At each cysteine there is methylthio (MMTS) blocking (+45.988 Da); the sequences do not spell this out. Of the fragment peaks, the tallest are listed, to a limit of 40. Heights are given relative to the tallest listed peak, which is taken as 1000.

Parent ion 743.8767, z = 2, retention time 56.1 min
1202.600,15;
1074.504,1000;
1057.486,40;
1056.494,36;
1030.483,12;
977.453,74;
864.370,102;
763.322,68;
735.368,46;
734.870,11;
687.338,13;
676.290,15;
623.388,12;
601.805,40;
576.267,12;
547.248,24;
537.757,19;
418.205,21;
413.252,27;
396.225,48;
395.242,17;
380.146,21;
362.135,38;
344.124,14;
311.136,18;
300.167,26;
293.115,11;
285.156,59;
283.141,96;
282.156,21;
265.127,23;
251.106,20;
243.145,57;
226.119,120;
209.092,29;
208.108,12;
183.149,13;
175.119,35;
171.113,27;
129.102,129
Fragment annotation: 175.119 (y1 +R) | 418.205 (y3 +NE) | 547.248 (y4 +E) | 676.290 (y5 +E) | 763.322 (y6 +S) | 864.370 (y7 +T) | 977.453 (y8 +L) | 1074.504 (y9 +P) | 537.757 (y9 2+) | 1202.600 (y10 +K) | 601.805 (y10 2+) | 687.338 (y12 2+ +GN) | 171.113 (b2 +LG) | 285.156 (b3 +N) | 413.252 (b4 +K) | 623.388 (b6 +PL) | 1056.494 (y9-H2O) | 1057.486 (y9-NH3) | 395.242 (b4-H2O) | 396.225 (b4-NH3) | 734.870 (precursor-H2O 2+) | 735.368 (precursor-NH3 2+) | 243.145 (int. NK) | 300.167 (int. GNK)
Possible identities:
1) LGNKPLTSEENER (very strong, 99%)
Elemental formula: C61H103N19O24
Intensity explained: 76%
Bond coverage: 11 of 12
Source protein: Predicted gene 5938 (Gm5938, A2AEN9)
Position in protein: 125-137
Order not shown by the fragments: N11-E12

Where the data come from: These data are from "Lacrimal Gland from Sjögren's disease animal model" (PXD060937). Sample: Mus musculus. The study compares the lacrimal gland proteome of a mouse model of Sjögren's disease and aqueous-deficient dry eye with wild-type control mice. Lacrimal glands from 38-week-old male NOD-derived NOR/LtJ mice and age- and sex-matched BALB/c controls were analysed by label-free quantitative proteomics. Sample conditions: material: lacrimal gland; strain: BALB/c; health: healthy control; time: 38 weeks of age; extract: urea lysate, S-Trap tryptic digest. Digestion of the proteins employed trypsin. Instrument: Orbitrap Fusion ETD; fragmentation: HCD.